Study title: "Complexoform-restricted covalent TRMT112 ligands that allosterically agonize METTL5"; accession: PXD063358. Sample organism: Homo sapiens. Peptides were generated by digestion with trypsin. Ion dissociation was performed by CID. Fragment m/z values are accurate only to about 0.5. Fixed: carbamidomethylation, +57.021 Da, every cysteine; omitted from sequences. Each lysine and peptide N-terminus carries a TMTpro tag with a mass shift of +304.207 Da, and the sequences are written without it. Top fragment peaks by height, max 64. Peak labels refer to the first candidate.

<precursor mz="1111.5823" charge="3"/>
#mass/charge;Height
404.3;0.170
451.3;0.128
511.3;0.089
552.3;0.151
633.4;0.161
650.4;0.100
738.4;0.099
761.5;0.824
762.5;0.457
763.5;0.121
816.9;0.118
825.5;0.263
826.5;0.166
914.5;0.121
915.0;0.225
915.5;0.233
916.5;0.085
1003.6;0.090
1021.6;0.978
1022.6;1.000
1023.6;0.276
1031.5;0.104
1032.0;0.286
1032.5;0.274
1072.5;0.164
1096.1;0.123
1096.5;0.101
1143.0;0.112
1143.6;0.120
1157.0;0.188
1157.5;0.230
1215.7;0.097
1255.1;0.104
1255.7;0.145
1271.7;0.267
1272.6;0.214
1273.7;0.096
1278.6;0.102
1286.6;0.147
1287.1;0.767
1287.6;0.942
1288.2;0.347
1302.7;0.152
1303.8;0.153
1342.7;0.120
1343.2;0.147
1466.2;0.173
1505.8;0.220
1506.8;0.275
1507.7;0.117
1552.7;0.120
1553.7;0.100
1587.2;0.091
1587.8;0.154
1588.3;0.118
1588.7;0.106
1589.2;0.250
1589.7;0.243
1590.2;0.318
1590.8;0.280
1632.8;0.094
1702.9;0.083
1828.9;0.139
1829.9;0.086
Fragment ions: 451.3 -> y1 +K; 552.3 -> y2 +T; 738.4 -> y3 +W; 825.5 -> y4 +S; 1021.6 -> y6 +PV; 1215.7 -> y8 +GH; 1302.7 -> y9 +S; 915.0 -> y14^2; 1032.0 -> y16^2 +SF; 1287.1 -> y22^2; 404.3 -> b1 +V; 633.4 -> b3 +TQ; 761.5 -> b4 +Q; 915.5 -> b6 +PG; 1271.7 -> b10; 1505.8 -> b12 +SF; 1157.0 -> b20^2; 1255.1 -> b22^2 +PV; 1003.6 -> y6-18; 1022.6 -> y16-18^2; 762.5 -> b4+i; 826.5 -> y4+i; 916.5 -> b6+i; 1272.6 -> b10+i; 1303.8 -> y9+i
Hits:
#1 VTQQPGPSGDSFPVSLESGHPVSWTK, 0.99
Modified residues: only the fixed ones
Intensity explained: 52%
Cleavages seen: 13 of 25
Source protein: Methionine--tRNA ligase, mitochondrial (MARS2, Q96GW9)
Species: Homo sapiens
Precursor neutral mass: 3331.725 Da
Residues whose order the peaks leave open: T2-Q3, P5-G6, P7-D10, S11-F12, P13-E17, G19-H20, P21-V22